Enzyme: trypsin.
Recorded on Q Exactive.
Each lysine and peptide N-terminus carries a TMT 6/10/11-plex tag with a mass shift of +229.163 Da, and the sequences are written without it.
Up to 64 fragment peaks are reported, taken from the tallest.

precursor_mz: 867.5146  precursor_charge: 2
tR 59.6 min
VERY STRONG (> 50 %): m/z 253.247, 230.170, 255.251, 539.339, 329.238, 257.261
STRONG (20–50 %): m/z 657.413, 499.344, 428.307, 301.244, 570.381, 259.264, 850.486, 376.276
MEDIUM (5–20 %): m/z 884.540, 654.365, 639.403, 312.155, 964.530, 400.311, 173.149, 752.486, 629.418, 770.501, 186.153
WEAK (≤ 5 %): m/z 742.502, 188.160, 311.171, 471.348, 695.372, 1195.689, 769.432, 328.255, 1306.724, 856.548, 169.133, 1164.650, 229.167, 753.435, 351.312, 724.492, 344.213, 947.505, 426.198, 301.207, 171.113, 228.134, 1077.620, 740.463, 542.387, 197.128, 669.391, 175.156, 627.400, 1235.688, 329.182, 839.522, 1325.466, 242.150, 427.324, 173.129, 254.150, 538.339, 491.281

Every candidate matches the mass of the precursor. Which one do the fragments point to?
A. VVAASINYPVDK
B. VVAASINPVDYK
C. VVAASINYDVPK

B, i.e. VVAASINPVDYK. Matched b and y ions: 14 for A, 18 for B and 14 for C.

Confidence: very strong, 99%
Peak identities:
169.133 → internal PV-CO
171.113 → internal VA
197.128 → internal PV
228.134 → internal IN
230.170 → tag ion
242.150 → internal VAA
301.244 → a1
311.171 → internal NPV
312.155 → internal PVD
329.182 → internal VAAS
329.238 → b1
376.276 → y1
400.311 → a2
426.198 → internal NPVD
428.307 → b2
471.348 → a3
499.344 → b3
539.339 → y2
542.387 → a4
570.381 → b4
629.418 → a5
639.403 → b5-H2O
654.365 → y3
657.413 → b5
742.502 → a6
752.486 → b6-H2O
753.435 → y4
770.501 → b6
850.486 → y5
856.548 → a7
884.540 → b7
947.505 → y6-NH3
964.530 → y6
1077.620 → y7
1164.650 → y8
1195.689 → b10
1235.688 → y9
1306.724 → y10